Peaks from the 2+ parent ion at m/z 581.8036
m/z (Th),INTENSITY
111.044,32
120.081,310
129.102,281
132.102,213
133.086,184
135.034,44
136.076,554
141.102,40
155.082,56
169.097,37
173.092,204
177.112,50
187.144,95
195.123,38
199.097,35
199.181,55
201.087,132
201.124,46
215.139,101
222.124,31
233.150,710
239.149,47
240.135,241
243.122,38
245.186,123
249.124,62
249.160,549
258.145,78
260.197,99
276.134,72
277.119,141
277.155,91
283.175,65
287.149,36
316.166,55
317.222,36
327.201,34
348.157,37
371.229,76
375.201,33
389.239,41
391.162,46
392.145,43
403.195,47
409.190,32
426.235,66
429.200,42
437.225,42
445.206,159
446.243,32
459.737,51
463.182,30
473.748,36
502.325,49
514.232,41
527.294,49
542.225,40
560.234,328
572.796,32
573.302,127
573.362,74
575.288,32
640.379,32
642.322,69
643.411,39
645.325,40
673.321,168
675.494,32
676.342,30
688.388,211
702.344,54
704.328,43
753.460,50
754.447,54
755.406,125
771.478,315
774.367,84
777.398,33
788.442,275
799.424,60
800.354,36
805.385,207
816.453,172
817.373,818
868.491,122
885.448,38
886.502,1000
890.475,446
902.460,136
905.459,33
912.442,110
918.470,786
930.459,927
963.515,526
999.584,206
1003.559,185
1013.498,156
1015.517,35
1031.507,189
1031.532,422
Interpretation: KEPAFEDITL
Conf.: confident
Modifications: none
Elemental formula: C53H83N11O18
Theoretical neutral mass: 1161.5918 Da
Matched intensity: 35%
Bond coverage: 7 of 9
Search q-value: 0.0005
From protein: Pre-mRNA-processing factor 40 homolog A (PRPF40A, O75400)
Taxon: Homo sapiens
Measured neutral mass: 1161.593 Da
Stretches of unproven order: K1-E2, P3-A4
Marked peaks:
120.081 → F immonium
132.102 → y1
215.139 → y2-H2O
233.150 → y2
240.135 → b2-H2O
258.145 → b2
316.166 → int PAF
327.201 → a3
348.157 → int AFE
392.145 → int FED
409.190 → b7++
426.235 → b4
445.206 → int EPAF
463.182 → int AFED
560.234 → int PAFED
572.796 → precursor-H2O++
573.302 → b5
673.321 → int PAFEDI
702.344 → b6
800.354 → b7-NH3
817.373 → b7
902.460 → a8
905.459 → y8
912.442 → b8-H2O
930.459 → b8
1013.498 → b9-H2O
1031.507 → b9
Probable second peptide in the scan: YLDQRELLL (2+, m/z 581.83): y2 245.186, b2 277.155, y5 643.411, b5 676.342, y6 771.478, b6 805.385, y7 886.502, b7 918.470, y8 999.584

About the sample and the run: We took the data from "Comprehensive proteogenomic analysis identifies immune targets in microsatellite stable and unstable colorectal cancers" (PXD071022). Sample from Homo sapiens. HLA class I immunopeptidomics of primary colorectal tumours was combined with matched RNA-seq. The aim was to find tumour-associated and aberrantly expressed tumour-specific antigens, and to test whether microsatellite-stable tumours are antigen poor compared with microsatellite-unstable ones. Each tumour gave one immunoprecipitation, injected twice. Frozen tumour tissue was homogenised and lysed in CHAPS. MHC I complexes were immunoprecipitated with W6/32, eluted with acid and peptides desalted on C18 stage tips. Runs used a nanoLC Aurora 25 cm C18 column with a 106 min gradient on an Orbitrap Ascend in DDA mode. The peptides were analyzed without enzymatic digestion. The measurements were made on Orbitrap Ascend.